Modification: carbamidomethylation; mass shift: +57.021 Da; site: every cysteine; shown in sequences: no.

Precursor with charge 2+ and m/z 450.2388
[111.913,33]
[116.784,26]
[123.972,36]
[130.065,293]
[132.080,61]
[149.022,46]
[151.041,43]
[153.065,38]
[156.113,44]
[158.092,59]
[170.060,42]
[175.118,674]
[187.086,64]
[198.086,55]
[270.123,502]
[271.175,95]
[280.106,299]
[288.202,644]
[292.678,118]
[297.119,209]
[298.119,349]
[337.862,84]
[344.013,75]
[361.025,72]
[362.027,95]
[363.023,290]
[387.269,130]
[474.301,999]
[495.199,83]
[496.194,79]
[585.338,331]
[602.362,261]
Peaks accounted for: 175.12 y1; 288.20 y2; 387.27 y3; 474.30 y4; 602.36 y5; 298.12 b2; 158.09 y1-NH3; 271.18 y2-NH3; 585.34 y5-NH3; 292.68 y5-H2O++; 280.11 b2-H2O; 495.20 b4-H2O; 270.12 a2
Shortlist:
1. [Gln->pyro-Glu]-QWQSVIR (confidence 99%)
Modified residues: cyclisation to pyroglutamate on the N-terminus; Precursor mass error: -3.4 ppm; Intensity explained: 73%; Bonds covered: 5 of 6; Protein match: WD repeat-containing protein 19 (WDR19, Q8NEZ3); Species: Homo sapiens; Observed mass: 898.463 Da

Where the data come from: organism=Homo sapiens. Proteins were cut into peptides with trypsin. Spectra were acquired by HCD fragmentation.